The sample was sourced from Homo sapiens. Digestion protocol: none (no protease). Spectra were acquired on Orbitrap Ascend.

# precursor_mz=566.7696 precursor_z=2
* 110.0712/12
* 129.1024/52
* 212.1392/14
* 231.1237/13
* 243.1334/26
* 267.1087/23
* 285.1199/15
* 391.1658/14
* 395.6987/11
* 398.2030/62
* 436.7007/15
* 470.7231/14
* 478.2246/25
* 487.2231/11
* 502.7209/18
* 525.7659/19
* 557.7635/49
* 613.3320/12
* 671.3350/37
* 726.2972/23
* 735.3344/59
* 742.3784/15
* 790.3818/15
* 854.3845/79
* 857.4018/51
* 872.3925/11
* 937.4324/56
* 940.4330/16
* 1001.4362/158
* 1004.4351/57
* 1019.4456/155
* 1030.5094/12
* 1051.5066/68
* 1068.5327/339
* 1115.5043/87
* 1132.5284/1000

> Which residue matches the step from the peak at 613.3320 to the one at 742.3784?
The separation is 129.0464, consistent with glutamate (E) at residue mass 129.0426.

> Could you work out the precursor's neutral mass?
M = (m/z − 1.00728) × 2 = 1131.525 Da.

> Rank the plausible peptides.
{"KM(+15.99)DESKHEI": "99%"}

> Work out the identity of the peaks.
precursor	1132.53
b8	1001.44
b7-H2O	854.38
y3	398.20
b6	735.33
y8	1004.44
b8-CH4SO	937.43
y7	857.40
precursor-H2O 2+	557.76
b6-CH4SO	671.34
y2-H2O	243.13
y8 2+	502.72
y8-CH4SO	940.43
y6	742.38
b7 2+	436.70
y8-CH4SO 2+	470.72
b3	391.17
b2-CH4SO	212.14
imm(H)	110.07
y5	613.33
b7	872.39

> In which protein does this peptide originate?
Talin-1 (TLN1, Q9Y490), residues 535 to 543.

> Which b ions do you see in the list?
b3, b6, b7 and b8.

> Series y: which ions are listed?
y3, y5, y6, y7 and y8.